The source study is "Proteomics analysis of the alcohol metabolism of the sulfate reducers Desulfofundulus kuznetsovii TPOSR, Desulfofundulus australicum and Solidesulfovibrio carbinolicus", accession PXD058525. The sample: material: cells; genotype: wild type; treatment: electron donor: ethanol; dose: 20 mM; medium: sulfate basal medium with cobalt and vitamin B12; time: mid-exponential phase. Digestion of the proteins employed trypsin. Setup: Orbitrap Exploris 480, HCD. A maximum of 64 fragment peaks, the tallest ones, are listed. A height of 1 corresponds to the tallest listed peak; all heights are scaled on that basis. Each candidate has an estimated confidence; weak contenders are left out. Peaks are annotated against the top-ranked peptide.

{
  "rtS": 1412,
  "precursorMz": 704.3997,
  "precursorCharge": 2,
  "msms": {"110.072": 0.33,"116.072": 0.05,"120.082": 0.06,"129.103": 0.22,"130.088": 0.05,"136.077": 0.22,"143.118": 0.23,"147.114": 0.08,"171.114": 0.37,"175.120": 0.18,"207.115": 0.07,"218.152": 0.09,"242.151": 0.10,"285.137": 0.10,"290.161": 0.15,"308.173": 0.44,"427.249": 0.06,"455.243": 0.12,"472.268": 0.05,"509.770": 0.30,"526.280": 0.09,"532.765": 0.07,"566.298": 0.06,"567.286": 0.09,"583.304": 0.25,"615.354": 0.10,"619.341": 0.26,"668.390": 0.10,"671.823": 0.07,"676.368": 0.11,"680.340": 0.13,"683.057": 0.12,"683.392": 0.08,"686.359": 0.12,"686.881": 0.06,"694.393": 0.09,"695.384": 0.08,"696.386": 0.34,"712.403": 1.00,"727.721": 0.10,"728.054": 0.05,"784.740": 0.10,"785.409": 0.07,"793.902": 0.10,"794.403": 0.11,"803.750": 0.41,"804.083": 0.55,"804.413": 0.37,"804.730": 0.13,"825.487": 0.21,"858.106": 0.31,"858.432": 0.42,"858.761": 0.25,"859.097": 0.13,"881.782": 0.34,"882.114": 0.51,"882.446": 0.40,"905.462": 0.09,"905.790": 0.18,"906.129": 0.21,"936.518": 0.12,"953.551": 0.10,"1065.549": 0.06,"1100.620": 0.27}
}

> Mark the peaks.
147.114 y1
218.152 y2
615.354 y6
712.403 y7
825.487 y8
953.551 y9
1100.620 y10
619.341 y11++
171.114 b2
308.173 b3
455.243 b4
583.304 b5
696.386 b6
129.103 y1-H2O
130.088 y1-NH3
694.393 y7-H2O
936.518 y9-NH3
290.161 b3-H2O
472.268 b9-H2O++
143.118 a2
427.249 a4
668.390 a6
695.384 p-H2O++
526.280 internal LHFQ
566.298 internal PPATQA
110.072 immonium H
120.082 immonium F

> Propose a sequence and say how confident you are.
GLHFQLPPATQAK
Estimated probability: 90%

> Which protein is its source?
dTDP-4-dehydrorhamnose 3,5-epimerase (rfbC, A0A4P6HKZ6, Solidesulfovibrio carbinolicus), residues 60 to 72.

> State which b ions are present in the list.
b2, b3, b4, b5 and b6.